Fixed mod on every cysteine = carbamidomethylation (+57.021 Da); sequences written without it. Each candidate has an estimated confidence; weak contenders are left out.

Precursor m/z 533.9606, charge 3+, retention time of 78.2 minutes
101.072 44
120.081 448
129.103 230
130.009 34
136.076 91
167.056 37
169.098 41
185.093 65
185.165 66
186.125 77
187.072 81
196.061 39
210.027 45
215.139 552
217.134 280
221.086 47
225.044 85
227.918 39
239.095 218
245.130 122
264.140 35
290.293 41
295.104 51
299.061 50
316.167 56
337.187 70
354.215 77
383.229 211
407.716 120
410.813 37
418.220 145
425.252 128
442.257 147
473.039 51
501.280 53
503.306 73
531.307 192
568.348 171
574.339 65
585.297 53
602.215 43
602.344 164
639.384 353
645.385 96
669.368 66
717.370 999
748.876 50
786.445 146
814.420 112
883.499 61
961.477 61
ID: RFNLADPFAGKPAPV
How sure: 0.99
Mass error: +1.9 ppm | Intensity explained: 71% | Bonds covered: 9 of 14 | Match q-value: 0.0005 | Neutral mass: 1598.860 Da | Specificity: one end was not made by the enzyme
Peak annotations:
120.08: immonium F
169.10: int(PA)
186.13: int(GK)
187.07: int(AD)
215.14: y2
217.13: int(PF-CO)
245.13: int(PF)
316.17: int(PFA)
354.22: int(AGKP)
383.23: y4
407.72: b7++
418.22: b3
442.26: y9++
501.28: int(PFAGK)
531.31: b4
568.35: y6
602.34: b5
639.38: y7
717.37: b6
786.45: y8
814.42: b7
883.50: y9
961.48: b8

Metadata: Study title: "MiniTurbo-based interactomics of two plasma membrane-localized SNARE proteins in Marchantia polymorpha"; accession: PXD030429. The sample was sourced from Marchantia polymorpha. Streptavidin or Myc-Trap pulldown, on-bead trypsin digestion, stage-tip desalting; nanoLC C18 (EASY-nLC) coupled to Q Exactive (Plus), DDA Top10/Top15 HCD. Digested with trypsin. The peptide ions were fragmented by HCD; the mass spectrometer was Q Exactive.